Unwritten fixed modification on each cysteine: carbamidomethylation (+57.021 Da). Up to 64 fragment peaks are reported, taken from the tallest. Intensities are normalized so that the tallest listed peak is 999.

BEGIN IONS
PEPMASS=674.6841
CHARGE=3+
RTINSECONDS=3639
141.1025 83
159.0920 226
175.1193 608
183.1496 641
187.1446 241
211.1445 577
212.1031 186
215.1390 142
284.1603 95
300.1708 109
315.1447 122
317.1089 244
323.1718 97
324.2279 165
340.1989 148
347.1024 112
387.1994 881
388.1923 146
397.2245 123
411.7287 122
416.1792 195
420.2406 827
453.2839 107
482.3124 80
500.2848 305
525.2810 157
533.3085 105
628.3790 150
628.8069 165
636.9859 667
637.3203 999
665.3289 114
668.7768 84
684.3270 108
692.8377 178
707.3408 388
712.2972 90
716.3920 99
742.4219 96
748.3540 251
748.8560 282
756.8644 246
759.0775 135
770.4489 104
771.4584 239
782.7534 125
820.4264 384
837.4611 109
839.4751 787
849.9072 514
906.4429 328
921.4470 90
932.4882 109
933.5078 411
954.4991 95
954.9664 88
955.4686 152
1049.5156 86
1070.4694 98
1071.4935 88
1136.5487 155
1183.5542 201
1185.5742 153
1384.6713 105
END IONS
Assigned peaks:
| m/z | ion |
|---|---|
| 159.0920 | W immonium |
| 175.1193 | y1 |
| 183.1496 | a2 |
| 211.1445 | b2 |
| 212.1031 | PN internal |
| 300.1708 | LW internal |
| 315.1447 | WQ internal |
| 324.2279 | b3 |
| 340.1989 | PNK internal |
| 347.1024 | CAD internal |
| 387.1994 | y3 |
| 397.2245 | PLW internal |
| 411.7287 | y7-NH3^2 |
| 420.2406 | y7^2 |
| 453.2839 | PNKI internal |
| 500.2848 | y4 |
| 525.2810 | PLWQ internal |
| 628.3790 | y5 |
| 628.8069 | y11^2 |
| 636.9859 | y16^3 |
| 637.3203 | y16^3 13C |
| 684.3270 | y12-NH3^2 |
| 692.8377 | y12^2 |
| 742.4219 | y6 |
| 748.3540 | y13-NH3^2 |
| 748.8560 | y13-NH3^2 13C |
| 756.8644 | y13^2 |
| 820.4264 | b7-NH3 |
| 837.4611 | b7 |
| 839.4751 | y7 |
| 849.9072 | y14^2 |
| 906.4429 | y15^2 |
| 954.4991 | y8 |
| 954.9664 | y16^2 |
| 955.4686 | y16^2 13C |
| 1183.5542 | b10 |
| 1185.5742 | y10 |
| 1384.6713 | y12 |
Peptide call: LPLWQQACADPNKIPDR
Assignment confidence: 0.99
Next best: nothing close
PTMs: only the fixed ones | Chemical formula: C89H140N26O26S | Monoisotopic mass: 2021.0153 Da | Precursor mass error: +7.5 ppm | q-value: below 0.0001 | Taxon: Mus musculus | Precursor neutral mass: 2021.030 Da | Stretches of unproven order: C8-A9, P15-D16

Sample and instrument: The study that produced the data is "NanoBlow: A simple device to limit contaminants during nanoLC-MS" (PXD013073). Species: Mus musculus. Recorded for this sample: material: brain tryptic digest; dose: 100 ng peptide injected. Proteins were digested with trypsin. Spectra from Q Exactive, fragmentation method HCD.